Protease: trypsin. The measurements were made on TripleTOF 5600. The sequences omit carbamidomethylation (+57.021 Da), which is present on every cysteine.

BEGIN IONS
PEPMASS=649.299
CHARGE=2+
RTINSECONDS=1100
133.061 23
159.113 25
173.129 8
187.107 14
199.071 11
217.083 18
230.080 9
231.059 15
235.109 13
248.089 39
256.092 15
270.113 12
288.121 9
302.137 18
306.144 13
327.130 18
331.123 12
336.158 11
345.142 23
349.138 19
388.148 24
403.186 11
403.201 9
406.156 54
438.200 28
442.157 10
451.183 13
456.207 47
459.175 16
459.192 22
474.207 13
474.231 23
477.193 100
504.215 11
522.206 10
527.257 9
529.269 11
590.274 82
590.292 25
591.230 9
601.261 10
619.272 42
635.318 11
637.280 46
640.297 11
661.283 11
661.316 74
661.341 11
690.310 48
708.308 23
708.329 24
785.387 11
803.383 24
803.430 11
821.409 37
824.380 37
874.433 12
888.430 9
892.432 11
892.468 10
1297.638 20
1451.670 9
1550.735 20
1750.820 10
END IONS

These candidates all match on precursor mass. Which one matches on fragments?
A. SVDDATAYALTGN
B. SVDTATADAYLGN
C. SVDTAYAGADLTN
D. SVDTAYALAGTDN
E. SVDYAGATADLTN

D, which is SVDTAYALAGTDN.

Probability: 0.99
Explained peaks:
477.193 → y5
590.274 → y6
661.316 → y7
406.156 → y4
690.310 → b7-H2O
456.207 → b5-H2O
637.280 → b6
619.272 → b6-H2O
248.089 → y2
821.409 → b8
824.380 → y8
159.113 → a2
388.148 → y4-H2O
708.329 → b7
803.383 → b8-H2O
474.231 → b5
133.061 → y1
345.142 → int. AGTD
459.192 → y5-H2O
349.138 → y3
217.083 → int. DT
302.137 → b3
231.059 → y2-NH3
187.107 → b2
451.183 → int. DTAY
306.144 → int. AYA
235.109 → int. AY
270.113 → int. DTA-H2O
874.433 → b9-H2O
331.123 → y3-H2O
199.071 → int. DT-H2O
640.297 → prec-H2O++
336.158 → int. TAY
403.186 → b4
892.432 → b9
288.121 → int. DTA
230.080 → y2-H2O